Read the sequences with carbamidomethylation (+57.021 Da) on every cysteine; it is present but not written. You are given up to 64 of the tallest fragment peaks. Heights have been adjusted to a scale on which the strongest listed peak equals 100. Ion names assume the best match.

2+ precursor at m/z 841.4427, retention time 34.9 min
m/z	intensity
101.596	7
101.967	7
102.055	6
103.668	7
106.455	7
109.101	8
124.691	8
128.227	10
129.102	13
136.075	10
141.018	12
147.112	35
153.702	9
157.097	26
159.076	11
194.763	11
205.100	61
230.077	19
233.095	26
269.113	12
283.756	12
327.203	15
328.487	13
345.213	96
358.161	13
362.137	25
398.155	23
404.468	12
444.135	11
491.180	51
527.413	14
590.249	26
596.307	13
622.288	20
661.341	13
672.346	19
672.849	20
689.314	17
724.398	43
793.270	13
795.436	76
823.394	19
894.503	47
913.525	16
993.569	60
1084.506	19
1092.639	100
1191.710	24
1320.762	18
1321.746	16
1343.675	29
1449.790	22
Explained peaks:
* 147.112 = y1 +K
* 724.398 = y6
* 795.436 = y7 +A
* 894.503 = y8 +V
* 993.569 = y9 +V
* 1092.639 = y10 +V
* 1191.710 = y11 +V
* 1320.762 = y12 +E
* 1449.790 = y13 +E
* 233.095 = b2 +TM
* 362.137 = b3 +E
* 491.180 = b4 +E
* 590.249 = b5 +V
* 689.314 = b6 +V
* 129.102 = y1-H2O
* 205.100 = a2
* 159.076 = internal GT
* 358.161 = internal EEV
* 102.055 = E immonium
* 136.075 = Y immonium
Candidate: TMEEVVVVAYGTQKK, 99%
Mods: none; Calculated monoisotopic mass: 1680.8757 Da; Backbone bonds with an ion: 9 of 14; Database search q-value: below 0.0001; Precursor neutral mass: 1680.871 Da; Residues whose order the peaks leave open: T1-M2, Y10-K14

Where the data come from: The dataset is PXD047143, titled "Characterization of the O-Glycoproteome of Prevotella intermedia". Species of origin: Prevotella intermedia ATCC 25611 = DSM 20706. Recorded for this sample: strain: ATCC 25611. The digesting enzyme was trypsin. MS instrument: Orbitrap Fusion Lumos.